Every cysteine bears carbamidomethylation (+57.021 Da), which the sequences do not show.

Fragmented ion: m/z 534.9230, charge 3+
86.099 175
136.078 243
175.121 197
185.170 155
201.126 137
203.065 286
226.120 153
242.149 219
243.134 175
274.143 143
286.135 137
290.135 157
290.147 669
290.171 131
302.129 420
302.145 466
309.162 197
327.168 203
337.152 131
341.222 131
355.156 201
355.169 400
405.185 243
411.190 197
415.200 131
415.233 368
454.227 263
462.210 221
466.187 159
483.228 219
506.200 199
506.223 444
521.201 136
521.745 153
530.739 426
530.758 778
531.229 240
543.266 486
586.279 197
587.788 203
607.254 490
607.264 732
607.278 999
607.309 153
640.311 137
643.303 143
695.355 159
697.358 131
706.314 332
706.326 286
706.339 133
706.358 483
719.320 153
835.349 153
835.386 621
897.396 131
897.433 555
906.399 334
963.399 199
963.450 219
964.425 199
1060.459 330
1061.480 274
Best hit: SDVLQPGAEVTTDDR
Estimated confidence: 99%
Mods: none
Formula: C65H107N19O28
Monoisotopic mass: 1601.7533 Da
Precursor error: -3.8 ppm
Cleavages seen: 11 of 14
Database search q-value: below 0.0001
Protein: Protein transport protein Sec24C (SEC24C, P53992)
Protein positions: 914-928
Taxon: Homo sapiens
Neutral mass: 1601.747 Da
Residues the ladder does not order: S1-D2, L4-Q5, T12-D13
Interpreted peaks: Imm-L/I (86.099); y1 (175.121); b2 (203.065); internal PGA (226.120); a3 (274.143); y2 (290.147); b3 (302.129); internal VLQ (341.222); internal PGAEV (454.227); y4 (506.223); y10-H2O 2+ (521.745); y10 2+ (530.758); y5 (607.264); b7 (697.358); y6 (706.339); y7 (835.386); b9 (897.433); y8 (906.399); y9 (963.450)

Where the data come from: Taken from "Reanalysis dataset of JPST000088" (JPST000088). Taxon: Homo sapiens. Raw data were re-searched with three search engines and a combined score under target-decoy FDR control. Runs are repeated analyses of the same fibroblast line, with no experimental groups. Cleaved with trypsin. MS used: TripleTOF 5600.